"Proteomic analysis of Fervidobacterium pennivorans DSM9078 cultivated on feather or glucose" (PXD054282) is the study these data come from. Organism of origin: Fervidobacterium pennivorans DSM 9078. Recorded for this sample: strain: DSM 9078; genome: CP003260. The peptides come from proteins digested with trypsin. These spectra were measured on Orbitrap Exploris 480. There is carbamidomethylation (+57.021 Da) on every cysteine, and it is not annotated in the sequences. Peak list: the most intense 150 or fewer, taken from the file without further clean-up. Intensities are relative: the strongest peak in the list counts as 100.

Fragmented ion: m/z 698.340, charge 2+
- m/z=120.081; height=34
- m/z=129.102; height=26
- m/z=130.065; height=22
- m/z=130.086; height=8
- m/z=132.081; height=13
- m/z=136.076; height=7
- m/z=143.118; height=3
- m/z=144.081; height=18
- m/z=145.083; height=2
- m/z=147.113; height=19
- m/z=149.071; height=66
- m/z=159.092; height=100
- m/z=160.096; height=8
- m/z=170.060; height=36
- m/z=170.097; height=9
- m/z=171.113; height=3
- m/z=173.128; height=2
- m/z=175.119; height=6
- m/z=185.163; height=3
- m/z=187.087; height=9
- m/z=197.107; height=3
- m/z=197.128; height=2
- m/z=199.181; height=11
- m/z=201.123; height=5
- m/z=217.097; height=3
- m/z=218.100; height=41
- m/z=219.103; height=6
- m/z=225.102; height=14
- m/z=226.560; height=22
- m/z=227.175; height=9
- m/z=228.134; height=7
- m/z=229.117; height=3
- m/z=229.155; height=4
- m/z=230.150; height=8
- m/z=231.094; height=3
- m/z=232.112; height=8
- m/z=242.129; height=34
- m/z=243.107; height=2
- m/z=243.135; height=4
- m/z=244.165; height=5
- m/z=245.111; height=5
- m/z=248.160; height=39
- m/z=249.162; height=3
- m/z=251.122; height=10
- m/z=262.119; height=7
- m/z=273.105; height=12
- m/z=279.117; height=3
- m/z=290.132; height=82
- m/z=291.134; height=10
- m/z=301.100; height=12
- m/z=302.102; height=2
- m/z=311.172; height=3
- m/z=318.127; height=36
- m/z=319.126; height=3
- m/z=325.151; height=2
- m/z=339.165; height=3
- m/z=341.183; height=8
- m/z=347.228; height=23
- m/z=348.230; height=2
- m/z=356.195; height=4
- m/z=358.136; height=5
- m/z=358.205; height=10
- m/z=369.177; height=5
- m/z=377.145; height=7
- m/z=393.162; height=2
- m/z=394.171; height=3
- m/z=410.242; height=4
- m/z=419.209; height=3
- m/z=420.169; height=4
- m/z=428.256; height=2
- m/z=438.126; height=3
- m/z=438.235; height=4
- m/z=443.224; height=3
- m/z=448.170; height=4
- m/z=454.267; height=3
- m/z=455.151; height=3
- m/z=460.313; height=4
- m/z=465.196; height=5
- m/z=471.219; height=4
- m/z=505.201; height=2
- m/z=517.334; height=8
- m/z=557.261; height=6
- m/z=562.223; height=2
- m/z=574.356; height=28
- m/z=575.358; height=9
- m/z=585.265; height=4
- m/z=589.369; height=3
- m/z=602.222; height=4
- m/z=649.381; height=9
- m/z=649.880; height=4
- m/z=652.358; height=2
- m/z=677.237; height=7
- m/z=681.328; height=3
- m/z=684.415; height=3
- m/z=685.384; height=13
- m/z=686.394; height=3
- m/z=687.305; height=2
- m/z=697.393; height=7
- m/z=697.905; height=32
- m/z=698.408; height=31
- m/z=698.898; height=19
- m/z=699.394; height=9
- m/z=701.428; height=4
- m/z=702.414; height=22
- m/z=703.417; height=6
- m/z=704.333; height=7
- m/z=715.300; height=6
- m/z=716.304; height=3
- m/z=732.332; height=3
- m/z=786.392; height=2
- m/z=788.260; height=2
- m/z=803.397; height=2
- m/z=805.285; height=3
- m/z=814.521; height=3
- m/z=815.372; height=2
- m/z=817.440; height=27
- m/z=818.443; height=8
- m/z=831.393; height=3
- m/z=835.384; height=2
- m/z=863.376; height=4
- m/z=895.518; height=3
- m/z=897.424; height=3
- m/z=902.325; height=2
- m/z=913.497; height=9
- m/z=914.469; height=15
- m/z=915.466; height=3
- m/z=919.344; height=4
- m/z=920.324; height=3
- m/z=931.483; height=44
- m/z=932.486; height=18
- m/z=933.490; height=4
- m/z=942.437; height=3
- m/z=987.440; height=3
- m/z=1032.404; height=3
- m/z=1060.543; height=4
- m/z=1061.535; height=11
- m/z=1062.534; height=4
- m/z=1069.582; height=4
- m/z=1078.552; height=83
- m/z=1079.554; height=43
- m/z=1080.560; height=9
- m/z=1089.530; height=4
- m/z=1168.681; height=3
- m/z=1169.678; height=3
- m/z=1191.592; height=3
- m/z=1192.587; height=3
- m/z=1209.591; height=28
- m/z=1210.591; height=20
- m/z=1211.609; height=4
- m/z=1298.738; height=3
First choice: WMFNDQGGIVTK 99%
PTMs: none
Explained intensity: 55%
Bond coverage: 11 of 11
Protein match: Carbohydrate ABC transporter membrane protein 1, CUT1 family (Ferpe_0505, H9UAV0)
Position in protein: 126-137
Precursor neutral mass: 1394.665 Da
Residues the ladder does not order: none
Identified fragments:
y1 147.113
y2 248.160
y3 347.228
y4 460.313
y5 517.334
y6 574.356
y7 702.414
y8 817.440
y9 931.483
y10 1078.552
y11 1209.591
b2 318.127
b3 465.196
y1-H2O 129.102
y1-NH3 130.086
y2-H2O 230.150
y7-NH3 685.384
y10-H2O 1060.543
y10-NH3 1061.535
y11-H2O 1191.592
b5-NH3 677.237
b8-NH3 919.344
a2 290.132
int. GI-CO 143.118
int. GI 171.113
int. VT-CO 173.128
int. VT 201.123
int. GGI 228.134
int. QGG 243.107
int. MF-CO 251.122
int. FN 262.119
int. MF 279.117
int. QGGI 356.195
int. NDQ 358.136
int. FND 377.145
int. FNDQ 505.201
Imm-F 120.081
Imm-W 159.092
Imm-W M+1 160.096
y2 M+1 249.162
a2 M+1 291.134
y3 M+1 348.230
y6 M+1 575.358
y7-NH3 M+1 686.394
y7 M+1 703.417
y8 M+1 818.443
y9 M+1 932.486
y9 M+2 933.490
y10-NH3 M+1 1062.534
y10 M+1 1079.554
y10 M+2 1080.560
y11-H2O M+1 1192.587
y11 M+1 1210.591